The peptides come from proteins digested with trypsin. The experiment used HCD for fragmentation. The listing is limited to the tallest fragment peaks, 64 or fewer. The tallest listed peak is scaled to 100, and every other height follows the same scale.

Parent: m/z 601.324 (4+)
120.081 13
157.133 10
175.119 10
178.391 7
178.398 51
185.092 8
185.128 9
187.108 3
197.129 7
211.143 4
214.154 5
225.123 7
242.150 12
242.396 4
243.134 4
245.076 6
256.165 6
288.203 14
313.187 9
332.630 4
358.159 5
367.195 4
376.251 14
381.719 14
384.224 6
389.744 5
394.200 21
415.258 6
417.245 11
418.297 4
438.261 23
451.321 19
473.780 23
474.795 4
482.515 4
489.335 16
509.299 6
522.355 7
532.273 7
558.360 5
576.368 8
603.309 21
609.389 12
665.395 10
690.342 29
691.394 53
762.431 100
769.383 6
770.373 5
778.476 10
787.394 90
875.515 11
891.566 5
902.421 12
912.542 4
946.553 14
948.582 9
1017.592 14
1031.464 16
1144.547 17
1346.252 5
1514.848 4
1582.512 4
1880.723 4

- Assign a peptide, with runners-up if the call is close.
  - (tmtpro)-ALSDALAALQIEDPSADELR | 0.99

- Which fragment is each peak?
  175.12 -> y1+ | 288.20 -> y2+ | 417.25 -> y3+ | 532.27 -> y4+ | 603.31 -> y5+ | 690.34 -> y6+ | 787.39 -> y7+ | 394.20 -> y7++ | 902.42 -> y8+ | 1031.46 -> y9+ | 1144.55 -> y10+ | 376.25 -> b1+ | 489.34 -> b2+ | 576.37 -> b3+ | 691.39 -> b4+ | 762.43 -> b5+ | 875.52 -> b6+ | 946.55 -> b7+ | 1017.59 -> b8+ | 769.38 -> y7-H2O+ | 770.37 -> y7-NH3+ | 558.36 -> b3-H2O+ | 157.13 -> int AL-CO | 185.09 -> int PS | 185.13 -> int AL | 214.15 -> int LQ-CO | 225.12 -> int IE-H2O | 242.15 -> int LQ | 243.13 -> int IE | 245.08 -> int ED | 256.17 -> int ALA | 313.19 -> int ALQ | 358.16 -> int IED | 384.22 -> int AALQ